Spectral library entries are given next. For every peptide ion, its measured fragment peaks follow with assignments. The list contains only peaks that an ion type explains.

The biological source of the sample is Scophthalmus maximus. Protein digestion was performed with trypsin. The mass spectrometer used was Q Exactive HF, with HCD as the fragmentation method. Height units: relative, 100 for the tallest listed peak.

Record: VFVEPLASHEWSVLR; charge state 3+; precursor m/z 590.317
> 110.0713 / 9 [imm H]
> 120.0808 / 100 [imm F]
> 175.1187 / 15 [y1]
> 219.1486 / 31 [a2]
> 247.1442 / 29 [b2]
> 326.1724 / 9 [int VEP]
> 395.2174 / 19 [y6 2+]
> 572.3160 / 10 [b5]
> 647.8487 / 55 [y11 2+]
> 703.3619 / 18 [y12-H2O 2+]
> 789.4280 / 43 [y6]
> 1013.5135 / 9 [y8]
> 1084.5508 / 12 [y9]
Estimated probability: 99%